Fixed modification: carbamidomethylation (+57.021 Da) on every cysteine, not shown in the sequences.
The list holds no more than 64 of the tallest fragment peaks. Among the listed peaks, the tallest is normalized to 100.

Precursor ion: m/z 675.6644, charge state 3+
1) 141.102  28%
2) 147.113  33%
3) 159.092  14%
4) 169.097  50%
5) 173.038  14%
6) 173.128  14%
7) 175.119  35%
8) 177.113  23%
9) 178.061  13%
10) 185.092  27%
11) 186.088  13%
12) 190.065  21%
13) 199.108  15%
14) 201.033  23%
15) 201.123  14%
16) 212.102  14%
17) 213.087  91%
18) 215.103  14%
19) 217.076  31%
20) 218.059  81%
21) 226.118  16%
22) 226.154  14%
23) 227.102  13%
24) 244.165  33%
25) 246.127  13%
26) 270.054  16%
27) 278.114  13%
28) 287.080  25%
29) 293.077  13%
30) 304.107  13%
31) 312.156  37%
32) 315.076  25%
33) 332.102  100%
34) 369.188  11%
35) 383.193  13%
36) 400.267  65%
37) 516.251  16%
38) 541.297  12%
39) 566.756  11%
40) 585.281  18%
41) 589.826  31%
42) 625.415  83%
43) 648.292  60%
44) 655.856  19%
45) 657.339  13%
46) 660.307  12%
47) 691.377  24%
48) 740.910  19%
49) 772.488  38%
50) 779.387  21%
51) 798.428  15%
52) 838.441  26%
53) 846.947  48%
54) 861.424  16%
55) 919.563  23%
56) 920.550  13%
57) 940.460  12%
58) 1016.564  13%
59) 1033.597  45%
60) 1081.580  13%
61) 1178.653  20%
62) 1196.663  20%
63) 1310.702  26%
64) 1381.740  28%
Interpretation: CGNPDVANYNFFPRKPK via the M+1 peak
Certainty: 90%
Mods: only the fixed ones | Calculated monoisotopic mass: 2022.9734 Da | Intensity explained: 57% | Protein: 72 kDa type IV collagenase (MMP2, P08253) | Residues: 102-118 | Taxon: Homo sapiens | Measured neutral mass: 2023.971 Da (M+1 peak) | Residues the ladder does not order: C1-G2, P13-K15
Fragment assignments: y1 (147.113); y2 (244.165); y5 (625.415); y6 (772.488); y7 (919.563); y8 (1033.597); y9 (1196.663); y10 (1310.702); y10++ (655.856); y11 (1381.740); y11++ (691.377); y12++ (740.910); y13++ (798.428); y14++ (846.947); b2 (218.059); b3 (332.102); y2-H2O (226.154); y8-NH3 (1016.564); y14-NH3++ (838.441); b3-NH3 (315.076); a2 (190.065); a3 (304.107); int(PD-CO) (185.092); int(AN) (186.088); int(NP) (212.102); int(PD) (213.087); int(DV) (215.103); int(NY) (278.114); int(PDV) (312.156); int(PDVA) (383.193)

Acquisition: In terms of species, the sample is from Homo sapiens. Enzyme: trypsin. The experiment used HCD for fragmentation.